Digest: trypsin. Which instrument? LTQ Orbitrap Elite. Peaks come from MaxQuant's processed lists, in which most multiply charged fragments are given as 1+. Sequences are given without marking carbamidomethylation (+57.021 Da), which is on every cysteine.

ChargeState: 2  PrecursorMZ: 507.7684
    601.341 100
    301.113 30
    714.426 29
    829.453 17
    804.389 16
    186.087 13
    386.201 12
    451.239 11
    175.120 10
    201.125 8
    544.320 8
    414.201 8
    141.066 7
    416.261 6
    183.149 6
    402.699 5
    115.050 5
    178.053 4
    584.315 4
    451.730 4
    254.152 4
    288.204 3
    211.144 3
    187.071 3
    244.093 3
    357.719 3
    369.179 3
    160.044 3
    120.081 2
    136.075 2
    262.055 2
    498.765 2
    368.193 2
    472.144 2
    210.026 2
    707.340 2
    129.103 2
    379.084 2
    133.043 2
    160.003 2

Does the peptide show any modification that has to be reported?
No, nothing to report.

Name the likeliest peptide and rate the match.
GGADIGQQIR - 99%

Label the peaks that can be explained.
b2 115.050, y1 175.120, b3 186.087, AD internal 187.071, GAD internal 244.093, y2 288.204, b4 301.113, y6(2+) 357.719, a5 386.201, b5 414.201, y3 416.261, precursor-H2O(2+) 498.765, y4 544.320, y5-NH3 584.315, y5 601.341, y6 714.426, y7 829.453

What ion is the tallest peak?
The identity of the m/z 601.341 peak is y5: the last 5 residues (GQQIR), charge 1+.

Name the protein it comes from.
ATP-dependent RNA helicase DDX3X (DDX3X, O00571), residues 302 to 311; the same sequence is also encoded elsewhere (other genes: 1).

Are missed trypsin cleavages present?
None were missed.